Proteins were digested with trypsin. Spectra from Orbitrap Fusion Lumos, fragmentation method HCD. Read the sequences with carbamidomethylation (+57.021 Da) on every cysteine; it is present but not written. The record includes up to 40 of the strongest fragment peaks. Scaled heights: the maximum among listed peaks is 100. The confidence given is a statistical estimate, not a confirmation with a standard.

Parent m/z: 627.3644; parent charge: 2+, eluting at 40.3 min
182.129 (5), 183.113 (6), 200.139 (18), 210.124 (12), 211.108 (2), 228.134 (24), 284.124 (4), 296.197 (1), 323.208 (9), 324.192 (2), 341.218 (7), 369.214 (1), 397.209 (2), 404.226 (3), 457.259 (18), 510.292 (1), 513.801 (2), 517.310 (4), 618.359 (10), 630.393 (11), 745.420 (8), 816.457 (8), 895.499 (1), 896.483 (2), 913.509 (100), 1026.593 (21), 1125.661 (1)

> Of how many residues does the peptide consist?
11 residues.

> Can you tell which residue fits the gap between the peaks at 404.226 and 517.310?
That is a gap of 113.084, so it matches leucine or isoleucine (L/I) (residue mass 113.084).

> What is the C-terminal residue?
Arginine, written R.

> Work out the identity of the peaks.
y3 = 404.226, y4 = 517.310, y5 = 630.393, y6 = 745.420, y7 = 816.457, y8 = 913.509, y8^2+ = 457.259, y9 = 1026.593, y9^2+ = 513.801, y10 = 1125.661, b2 = 228.134, b3 = 341.218, y8-H2O = 895.499, y8-NH3 = 896.483, b2-H2O = 210.124, b2-NH3 = 211.108, b3-H2O = 323.208, b3-NH3 = 324.192, a2 = 200.139, precursor-H2O^2+ = 618.359, PAD internal = 284.124, IPAD internal = 397.209, PADIL internal = 510.292

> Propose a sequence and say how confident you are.
QVIPADILTQR (very high)

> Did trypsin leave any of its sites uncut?
No missed cleavages.